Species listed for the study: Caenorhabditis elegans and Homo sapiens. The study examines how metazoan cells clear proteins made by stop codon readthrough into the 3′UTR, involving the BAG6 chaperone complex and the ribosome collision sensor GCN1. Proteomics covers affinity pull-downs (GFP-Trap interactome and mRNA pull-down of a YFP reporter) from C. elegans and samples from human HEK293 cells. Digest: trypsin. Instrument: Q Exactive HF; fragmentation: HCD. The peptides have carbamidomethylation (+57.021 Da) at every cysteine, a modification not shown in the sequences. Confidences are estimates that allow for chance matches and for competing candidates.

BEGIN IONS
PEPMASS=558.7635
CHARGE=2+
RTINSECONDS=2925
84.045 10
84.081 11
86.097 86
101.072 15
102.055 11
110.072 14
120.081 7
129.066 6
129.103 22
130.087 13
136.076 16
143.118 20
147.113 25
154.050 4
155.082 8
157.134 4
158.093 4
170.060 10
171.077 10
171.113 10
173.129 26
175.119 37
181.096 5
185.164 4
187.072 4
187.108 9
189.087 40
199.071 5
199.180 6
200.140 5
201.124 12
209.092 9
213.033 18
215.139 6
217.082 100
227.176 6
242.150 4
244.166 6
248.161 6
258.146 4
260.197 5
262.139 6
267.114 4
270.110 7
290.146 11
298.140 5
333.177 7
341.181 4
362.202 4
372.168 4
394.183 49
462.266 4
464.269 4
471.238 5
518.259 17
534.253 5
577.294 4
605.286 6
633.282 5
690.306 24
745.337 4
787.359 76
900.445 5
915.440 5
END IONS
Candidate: SEIPGDVEDR [very strong, 99%]
PTMs: none; Molecular formula: C45H73N13O20; Calculated mass: 1115.5095 Da; Error: +2.7 ppm; Backbone bonds with an ion: 7 of 9; Neutral mass: 1115.512 Da; Order not shown by the fragments: S1-E2, V7-E8
Peak assignments: immonium E-H2O at 84.045, immonium L/I at 86.097, immonium E at 102.055, int. PG at 155.082, y1-NH3 at 158.093, y1 at 175.119, a2 at 189.087, b2-H2O at 199.071, b2 at 217.082, int. PGD at 270.110, y2 at 290.146, y7 2+ at 394.183, y4 at 518.259, y5 at 633.282, y6 at 690.306, y7 at 787.359, y8 at 900.445